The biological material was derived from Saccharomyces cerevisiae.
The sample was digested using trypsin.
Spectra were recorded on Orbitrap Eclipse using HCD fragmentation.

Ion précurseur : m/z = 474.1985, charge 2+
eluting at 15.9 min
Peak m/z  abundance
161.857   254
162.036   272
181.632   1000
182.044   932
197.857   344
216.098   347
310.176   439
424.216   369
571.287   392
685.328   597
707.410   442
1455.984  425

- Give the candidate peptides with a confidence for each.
  DM[Oxidation]NFNYK
Match confidence: confident

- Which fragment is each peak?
  310.18 is y2, 424.22 is y3, 571.29 is y4, 685.33 is y5

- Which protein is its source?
  Vacuolar protein sorting-associated protein 33 (VPS33, P20795), residues 315 to 321.

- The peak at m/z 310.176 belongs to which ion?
  The identity of the m/z 310.176 peak is y2: the last 2 residues (YK), charge 1+.

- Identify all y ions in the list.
  y2, y3, y4 and y5.

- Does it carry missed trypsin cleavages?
  There are none.